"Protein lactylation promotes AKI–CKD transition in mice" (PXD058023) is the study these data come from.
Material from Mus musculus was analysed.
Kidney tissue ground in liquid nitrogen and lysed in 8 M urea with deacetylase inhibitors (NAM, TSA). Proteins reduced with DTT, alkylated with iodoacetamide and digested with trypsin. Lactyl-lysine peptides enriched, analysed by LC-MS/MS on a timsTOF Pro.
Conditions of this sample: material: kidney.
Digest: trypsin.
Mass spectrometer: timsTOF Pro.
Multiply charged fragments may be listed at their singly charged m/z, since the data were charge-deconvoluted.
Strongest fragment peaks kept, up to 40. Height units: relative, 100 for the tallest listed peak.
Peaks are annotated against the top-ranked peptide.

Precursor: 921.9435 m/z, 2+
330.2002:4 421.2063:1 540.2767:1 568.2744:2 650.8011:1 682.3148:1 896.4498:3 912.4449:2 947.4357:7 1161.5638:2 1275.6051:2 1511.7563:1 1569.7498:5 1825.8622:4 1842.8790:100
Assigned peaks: 947.4357 [y9]; 1161.5638 [y10 +K(hib)]; 1275.6051 [y11 +N]; 1569.7498 [y13 +FF]; 421.2063 [b4]; 568.2744 [b5 +F]; 682.3148 [b6 +N]; 896.4498 [b7 +K(hib)]; 540.2767 [a5]; 1842.8790 [precursor]
Best candidate: SSVFFNK(hib)GENC(cam)IAAGR (confidence 40%)